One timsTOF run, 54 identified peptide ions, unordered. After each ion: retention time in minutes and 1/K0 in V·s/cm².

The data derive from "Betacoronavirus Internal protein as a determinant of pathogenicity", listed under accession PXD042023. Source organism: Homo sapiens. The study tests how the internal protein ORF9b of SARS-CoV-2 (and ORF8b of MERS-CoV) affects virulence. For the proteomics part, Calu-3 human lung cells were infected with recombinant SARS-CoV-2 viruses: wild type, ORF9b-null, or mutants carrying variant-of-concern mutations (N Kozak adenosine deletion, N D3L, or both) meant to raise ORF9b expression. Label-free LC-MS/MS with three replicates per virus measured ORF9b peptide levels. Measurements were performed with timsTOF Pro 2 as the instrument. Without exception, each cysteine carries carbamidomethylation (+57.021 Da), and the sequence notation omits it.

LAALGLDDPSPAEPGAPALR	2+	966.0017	41.2	1.162
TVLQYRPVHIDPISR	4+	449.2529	31.9	0.843
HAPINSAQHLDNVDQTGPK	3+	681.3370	17.4	0.957
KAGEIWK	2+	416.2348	10.0	0.774
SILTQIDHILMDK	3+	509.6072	49.6	0.836
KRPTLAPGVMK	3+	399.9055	13.6	0.793
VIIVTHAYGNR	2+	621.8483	19.5	0.957
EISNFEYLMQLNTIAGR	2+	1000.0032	50.0	1.171
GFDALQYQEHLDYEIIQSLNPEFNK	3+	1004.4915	53.7	1.175
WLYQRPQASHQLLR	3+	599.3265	25.5	0.876
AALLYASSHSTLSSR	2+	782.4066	23.4	1.093
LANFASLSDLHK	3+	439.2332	32.7	0.772
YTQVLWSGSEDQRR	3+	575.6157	24.5	0.863
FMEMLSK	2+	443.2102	29.6	0.802
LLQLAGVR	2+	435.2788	24.8	0.833
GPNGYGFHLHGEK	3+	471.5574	16.0	0.773
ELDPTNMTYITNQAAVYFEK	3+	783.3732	49.7	0.993
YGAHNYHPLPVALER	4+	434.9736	25.2	0.798
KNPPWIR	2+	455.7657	16.5	0.823
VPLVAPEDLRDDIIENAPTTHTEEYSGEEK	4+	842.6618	41.5	1.037
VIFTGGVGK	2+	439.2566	23.6	0.793
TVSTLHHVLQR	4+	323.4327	14.2	0.709
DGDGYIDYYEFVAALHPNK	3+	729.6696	48.9	0.969
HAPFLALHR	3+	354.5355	18.6	0.708
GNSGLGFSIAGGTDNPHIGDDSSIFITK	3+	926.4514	44.5	1.031
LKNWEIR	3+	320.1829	17.9	0.694
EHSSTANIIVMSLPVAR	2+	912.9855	41.0	1.140
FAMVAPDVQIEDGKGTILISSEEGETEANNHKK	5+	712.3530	39.5	0.977
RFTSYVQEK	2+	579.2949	14.1	0.908
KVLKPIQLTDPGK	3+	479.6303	20.4	0.877
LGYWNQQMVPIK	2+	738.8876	40.8	1.031
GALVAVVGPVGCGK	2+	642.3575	33.9	0.951
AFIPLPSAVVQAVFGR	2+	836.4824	56.8	1.087
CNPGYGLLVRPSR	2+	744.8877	27.1	1.036
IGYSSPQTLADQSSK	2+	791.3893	25.5	1.027
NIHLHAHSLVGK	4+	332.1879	12.6	0.717
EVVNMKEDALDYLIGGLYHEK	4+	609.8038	47.9	0.915
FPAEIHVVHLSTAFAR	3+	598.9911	37.5	0.881
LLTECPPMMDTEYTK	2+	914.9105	37.8	1.137
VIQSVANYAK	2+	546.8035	21.2	0.882
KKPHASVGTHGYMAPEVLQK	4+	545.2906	16.8	0.903
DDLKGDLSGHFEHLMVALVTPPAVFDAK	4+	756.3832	52.9	1.032
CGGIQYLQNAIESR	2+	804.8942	39.2	1.071
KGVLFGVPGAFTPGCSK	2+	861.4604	38.9	1.127
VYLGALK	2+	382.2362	25.1	0.754
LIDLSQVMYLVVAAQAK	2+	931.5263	57.4	1.159
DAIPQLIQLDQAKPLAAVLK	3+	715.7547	49.8	0.944
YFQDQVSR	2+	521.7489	17.6	0.853
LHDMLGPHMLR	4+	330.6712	24.9	0.719
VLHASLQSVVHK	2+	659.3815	19.3	0.983
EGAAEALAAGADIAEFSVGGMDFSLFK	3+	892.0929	57.0	1.108
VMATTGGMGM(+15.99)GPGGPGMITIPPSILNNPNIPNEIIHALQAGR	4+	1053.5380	55.6	1.162
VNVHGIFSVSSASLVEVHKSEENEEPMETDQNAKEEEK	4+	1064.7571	35.8	1.168
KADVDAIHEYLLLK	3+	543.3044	37.4	0.919